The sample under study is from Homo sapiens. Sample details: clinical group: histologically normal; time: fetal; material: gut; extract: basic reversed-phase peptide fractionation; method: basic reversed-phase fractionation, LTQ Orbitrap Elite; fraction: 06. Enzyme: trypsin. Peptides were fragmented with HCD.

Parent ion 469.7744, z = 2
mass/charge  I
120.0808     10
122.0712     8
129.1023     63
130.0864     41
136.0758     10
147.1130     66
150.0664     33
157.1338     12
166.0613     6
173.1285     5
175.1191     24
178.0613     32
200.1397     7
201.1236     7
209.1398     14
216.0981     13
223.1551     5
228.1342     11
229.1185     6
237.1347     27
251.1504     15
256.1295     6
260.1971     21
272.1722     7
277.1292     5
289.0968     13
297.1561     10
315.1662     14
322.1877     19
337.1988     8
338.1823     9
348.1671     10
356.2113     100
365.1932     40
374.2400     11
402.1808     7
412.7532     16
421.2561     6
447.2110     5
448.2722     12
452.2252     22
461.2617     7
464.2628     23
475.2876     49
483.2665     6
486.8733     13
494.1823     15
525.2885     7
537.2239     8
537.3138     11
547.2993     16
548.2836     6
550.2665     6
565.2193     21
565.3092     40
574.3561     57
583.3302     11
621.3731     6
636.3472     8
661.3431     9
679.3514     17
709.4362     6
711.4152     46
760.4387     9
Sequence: (carb)-ALHVTNIK (very strong)
Modified residues: carbamylation on the N-terminus; Precursor error: -0.3 ppm; Explained intensity: 69%; Backbone bonds with an ion: 7 of 7; Protein: Insulin-like growth factor-binding protein 1 (IGFBP1, P08833); Position in protein: 163-170; Taxon: Homo sapiens
Fragment assignments: 129.1023 [y1-H2O], 130.0864 [y1-NH3], 147.1130 [y1], 173.1285 [int. VT-CO], 200.1397 [a2], 201.1236 [int. VT], 209.1398 [int. HV-CO], 216.0981 [int. TN], 223.1551 [int. LH-CO], 228.1342 [b2], 237.1347 [int. HV], 251.1504 [int. LH], 260.1971 [y2], 297.1561 [int. VTN-H2O], 315.1662 [int. VTN], 337.1988 [a3], 338.1823 [int. HVT], 356.2113 [y6++], 365.1932 [b3], 374.2400 [y3], 412.7532 [y7++], 452.2252 [int. HVTN], 461.2617 [parent-NH3++], 464.2628 [b4], 475.2876 [y4], 537.3138 [a5], 547.2993 [b5-H2O], 565.3092 [b5], 574.3561 [y5], 661.3431 [b6-H2O], 679.3514 [b6], 711.4152 [y6]